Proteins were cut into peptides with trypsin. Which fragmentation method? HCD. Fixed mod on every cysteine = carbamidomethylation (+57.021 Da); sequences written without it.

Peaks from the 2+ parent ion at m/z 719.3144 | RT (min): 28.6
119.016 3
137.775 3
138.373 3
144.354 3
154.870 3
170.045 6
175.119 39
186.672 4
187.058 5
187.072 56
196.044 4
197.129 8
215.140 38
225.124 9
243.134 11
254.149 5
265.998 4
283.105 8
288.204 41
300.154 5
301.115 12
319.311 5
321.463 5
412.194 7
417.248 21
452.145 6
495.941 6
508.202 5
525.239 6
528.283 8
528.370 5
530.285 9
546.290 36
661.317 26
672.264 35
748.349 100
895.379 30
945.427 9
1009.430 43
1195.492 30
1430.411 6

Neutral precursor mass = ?
Subtract 1.00728 from the m/z and multiply the result by 2: 1436.614 Da.

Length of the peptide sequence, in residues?
It has 12 residues.

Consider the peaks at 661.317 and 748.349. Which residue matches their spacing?
The gap amounts to 87.032; the matching residue is serine (S) at residue mass 87.032.

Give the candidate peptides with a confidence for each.
ELGENM[Oxidation]SDEELR
Match confidence: 0.99

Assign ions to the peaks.
y1 = 175.12 | internal GE = 187.07 | a2 = 215.14 | b2-H2O = 225.12 | b2 = 243.13 | internal GEN-H2O = 283.11 | y2 = 288.20 | b3 = 300.15 | internal GEN = 301.12 | y3 = 417.25 | y4-H2O = 528.28 | y4 = 546.29 | y5 = 661.32 | b6-H2O = 672.26 | y6 = 748.35 | y7 = 895.38 | y8-CH4SO = 945.43 | y8 = 1009.43 | y10 = 1195.49

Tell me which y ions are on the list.
y1, y2, y3, y4, y5, y6, y7, y8 and y10.

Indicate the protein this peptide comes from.
Centrin-3 (CETN3, O15182), residues 129 to 140.